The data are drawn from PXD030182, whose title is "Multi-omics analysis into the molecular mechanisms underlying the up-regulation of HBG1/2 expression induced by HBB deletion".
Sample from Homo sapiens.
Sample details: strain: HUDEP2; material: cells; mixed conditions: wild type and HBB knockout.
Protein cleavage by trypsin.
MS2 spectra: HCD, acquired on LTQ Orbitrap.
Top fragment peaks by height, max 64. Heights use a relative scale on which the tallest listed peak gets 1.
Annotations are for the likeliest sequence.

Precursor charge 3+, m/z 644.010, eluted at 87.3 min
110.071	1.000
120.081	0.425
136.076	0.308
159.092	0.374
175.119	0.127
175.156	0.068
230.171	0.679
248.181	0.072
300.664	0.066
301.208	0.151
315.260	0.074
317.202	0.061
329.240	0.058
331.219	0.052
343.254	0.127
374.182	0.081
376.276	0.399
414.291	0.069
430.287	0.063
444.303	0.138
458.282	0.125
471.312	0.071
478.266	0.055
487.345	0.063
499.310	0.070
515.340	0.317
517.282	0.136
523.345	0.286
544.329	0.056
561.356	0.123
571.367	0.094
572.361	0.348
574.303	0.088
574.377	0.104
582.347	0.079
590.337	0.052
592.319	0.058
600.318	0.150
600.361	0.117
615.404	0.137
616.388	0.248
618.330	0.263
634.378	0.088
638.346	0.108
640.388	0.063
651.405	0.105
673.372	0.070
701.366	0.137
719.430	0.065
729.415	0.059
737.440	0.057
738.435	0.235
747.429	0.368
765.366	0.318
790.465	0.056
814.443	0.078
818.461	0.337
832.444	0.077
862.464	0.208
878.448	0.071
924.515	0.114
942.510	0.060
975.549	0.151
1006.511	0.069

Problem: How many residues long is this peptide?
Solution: Length: 12 residues.

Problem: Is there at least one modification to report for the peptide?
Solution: Yes. Reportable: a TMT 6/10/11-plex tag on the N-terminus, oxidation on M5 and a TMT 6/10/11-plex tag on K12.

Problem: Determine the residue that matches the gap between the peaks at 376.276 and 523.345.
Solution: Difference 147.069, in line with phenylalanine (F) (residue mass 147.068).

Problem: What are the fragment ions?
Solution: y1 +K[TMT6plex] = 376.276, y2 +F = 523.345, y3 +Q = 651.405, y4 +S = 738.435, y5 +W = 924.515, b1 +[TMT6plex]-T = 331.219, b3 +GE = 517.282, b4 +T = 618.330, b5 +M[Oxidation] = 765.366, b6 +I = 878.448, b7 +Q = 1006.511, y3-NH3 = 634.378, b4-H2O = 600.318, b5-CH4SO = 701.366, b7-CH4SO = 942.510, a4 = 590.337, imm(F) = 120.081, imm(W) = 159.092, tag ion = 230.171

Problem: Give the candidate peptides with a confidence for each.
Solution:
1. [TMT6plex]-TGETM[Oxidation]IQWSQFK[TMT6plex] 0.99

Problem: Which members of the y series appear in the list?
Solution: y1, y2, y3, y4 and y5.

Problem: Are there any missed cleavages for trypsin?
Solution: The peptide contains none.

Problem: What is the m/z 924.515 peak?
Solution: At m/z 924.515: y5, corresponding to the last 5 residues (WSQFK), charge 1+.